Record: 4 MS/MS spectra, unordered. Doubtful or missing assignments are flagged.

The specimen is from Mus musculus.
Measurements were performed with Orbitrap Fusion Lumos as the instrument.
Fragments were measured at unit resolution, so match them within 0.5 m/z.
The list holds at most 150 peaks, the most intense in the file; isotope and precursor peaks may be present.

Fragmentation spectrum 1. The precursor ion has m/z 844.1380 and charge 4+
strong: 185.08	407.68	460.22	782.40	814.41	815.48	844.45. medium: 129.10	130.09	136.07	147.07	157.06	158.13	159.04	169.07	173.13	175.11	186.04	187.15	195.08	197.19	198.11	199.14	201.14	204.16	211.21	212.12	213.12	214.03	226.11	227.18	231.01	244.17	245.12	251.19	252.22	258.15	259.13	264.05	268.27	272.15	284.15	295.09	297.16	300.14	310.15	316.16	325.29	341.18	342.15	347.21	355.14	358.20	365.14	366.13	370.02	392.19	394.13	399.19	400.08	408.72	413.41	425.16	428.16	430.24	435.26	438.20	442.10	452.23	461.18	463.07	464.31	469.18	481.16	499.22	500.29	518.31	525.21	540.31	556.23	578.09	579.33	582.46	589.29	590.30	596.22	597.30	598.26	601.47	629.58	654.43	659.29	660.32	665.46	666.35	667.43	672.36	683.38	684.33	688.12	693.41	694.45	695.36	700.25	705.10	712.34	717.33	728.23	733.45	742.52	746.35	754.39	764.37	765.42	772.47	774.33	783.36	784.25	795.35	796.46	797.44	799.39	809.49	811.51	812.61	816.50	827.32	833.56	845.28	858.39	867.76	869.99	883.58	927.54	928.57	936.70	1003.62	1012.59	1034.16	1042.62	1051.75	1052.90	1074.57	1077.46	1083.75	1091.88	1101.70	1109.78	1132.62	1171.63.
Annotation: none
Match: no confident match
Neutral mass: 3372.523 Da

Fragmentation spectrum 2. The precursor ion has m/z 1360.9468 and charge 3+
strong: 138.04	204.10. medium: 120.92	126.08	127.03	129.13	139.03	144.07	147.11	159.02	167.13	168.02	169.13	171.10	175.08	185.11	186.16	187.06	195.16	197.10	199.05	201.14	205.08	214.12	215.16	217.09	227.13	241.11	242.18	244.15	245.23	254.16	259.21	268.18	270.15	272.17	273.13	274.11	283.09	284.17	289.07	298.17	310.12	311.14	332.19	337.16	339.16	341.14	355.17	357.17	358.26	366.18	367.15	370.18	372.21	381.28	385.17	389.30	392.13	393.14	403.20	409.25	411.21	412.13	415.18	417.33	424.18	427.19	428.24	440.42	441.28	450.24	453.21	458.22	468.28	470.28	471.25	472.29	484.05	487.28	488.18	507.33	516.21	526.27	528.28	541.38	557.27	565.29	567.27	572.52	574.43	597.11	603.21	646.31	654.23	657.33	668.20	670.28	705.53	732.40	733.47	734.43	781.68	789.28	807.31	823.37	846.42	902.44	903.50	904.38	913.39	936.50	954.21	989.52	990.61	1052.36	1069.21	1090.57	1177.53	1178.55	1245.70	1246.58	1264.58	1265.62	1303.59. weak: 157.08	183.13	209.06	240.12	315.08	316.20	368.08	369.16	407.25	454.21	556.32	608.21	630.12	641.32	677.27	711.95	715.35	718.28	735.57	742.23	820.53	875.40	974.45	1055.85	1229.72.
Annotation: none
Match: not identified
Neutral mass: 4079.819 Da

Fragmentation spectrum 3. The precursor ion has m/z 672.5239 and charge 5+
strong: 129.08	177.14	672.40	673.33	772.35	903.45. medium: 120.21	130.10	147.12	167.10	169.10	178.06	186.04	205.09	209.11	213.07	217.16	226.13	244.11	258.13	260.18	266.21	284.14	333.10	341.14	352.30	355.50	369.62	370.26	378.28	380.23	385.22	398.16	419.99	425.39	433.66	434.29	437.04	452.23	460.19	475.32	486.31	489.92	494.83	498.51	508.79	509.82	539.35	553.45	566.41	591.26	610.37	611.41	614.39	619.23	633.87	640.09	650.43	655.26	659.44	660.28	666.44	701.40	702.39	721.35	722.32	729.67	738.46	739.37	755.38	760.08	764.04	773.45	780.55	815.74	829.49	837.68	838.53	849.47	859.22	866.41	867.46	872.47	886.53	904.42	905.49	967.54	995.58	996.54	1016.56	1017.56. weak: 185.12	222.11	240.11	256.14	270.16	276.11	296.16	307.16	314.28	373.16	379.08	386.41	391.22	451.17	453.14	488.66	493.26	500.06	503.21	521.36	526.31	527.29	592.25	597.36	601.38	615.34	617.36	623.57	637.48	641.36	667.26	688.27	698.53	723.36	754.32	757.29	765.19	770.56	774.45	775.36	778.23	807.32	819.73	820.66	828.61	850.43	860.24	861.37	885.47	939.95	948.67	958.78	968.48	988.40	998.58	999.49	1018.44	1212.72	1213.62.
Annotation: a2 = 177.14, y8 = 903.45, y7 = 772.35, y1-H2O = 129.08, y9 = 1016.56, b11^2+ = 640.09, y6 = 701.40, y7 isotope = 773.45, y14^2+ = 729.67, y8 isotope = 904.42, b2 = 205.09, y1 = 147.12, y9 isotope = 1017.56, y2 = 284.14, y2-H2O = 266.21, y4 = 486.31, y6 isotope = 702.39, y5 = 614.39, y3 = 385.22, y7-NH3 = 755.38, b3 = 333.10, y11 = 1212.72, y8-H2O = 885.47, y11 isotope = 1213.62
Match: GFQPS(ph)RPTAQQEPDGKPASSPVIMASQTTHK, probability 45% / GFQPSRPT(ph)AQQEPDGKPASSPVIMASQTTHK, probability 40% / GFQPSRPTAQQEPDGKPASS(ph)PVIMASQTTHK, probability 10% / GFQPSRPTAQQEPDGKPAS(ph)SPVIMASQTTHK, probability 5%
Localization is not certain.
Neutral mass: 3357.583 Da

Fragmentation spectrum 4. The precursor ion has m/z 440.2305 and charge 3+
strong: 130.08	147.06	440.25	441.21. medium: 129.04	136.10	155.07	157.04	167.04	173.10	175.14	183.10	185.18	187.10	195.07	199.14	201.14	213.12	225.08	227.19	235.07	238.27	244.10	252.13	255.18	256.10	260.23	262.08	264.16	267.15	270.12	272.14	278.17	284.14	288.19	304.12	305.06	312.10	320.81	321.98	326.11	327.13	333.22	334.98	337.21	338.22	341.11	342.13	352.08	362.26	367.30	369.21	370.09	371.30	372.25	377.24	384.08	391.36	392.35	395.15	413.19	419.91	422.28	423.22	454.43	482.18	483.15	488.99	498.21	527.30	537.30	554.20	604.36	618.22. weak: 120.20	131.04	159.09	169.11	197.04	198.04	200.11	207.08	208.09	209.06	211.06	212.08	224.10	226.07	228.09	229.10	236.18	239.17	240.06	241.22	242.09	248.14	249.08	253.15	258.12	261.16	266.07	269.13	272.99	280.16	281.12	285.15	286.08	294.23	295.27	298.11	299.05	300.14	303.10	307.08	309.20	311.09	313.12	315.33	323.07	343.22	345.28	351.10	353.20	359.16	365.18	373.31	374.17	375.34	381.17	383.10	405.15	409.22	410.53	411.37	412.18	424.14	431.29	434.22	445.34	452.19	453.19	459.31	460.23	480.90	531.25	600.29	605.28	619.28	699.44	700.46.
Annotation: y1 = 147.06, y1-H2O = 129.04, a2 = 199.14, y2 = 260.23, y6 = 604.36, y9-H3PO4^2+ = 454.43, b2 = 227.19, y6 isotope = 605.28
Match: LLSS(ph)PHSASVLK, probability 75% / LLS(ph)SPHSASVLK, probability 25%
Localization is not certain.
Neutral mass: 1317.670 Da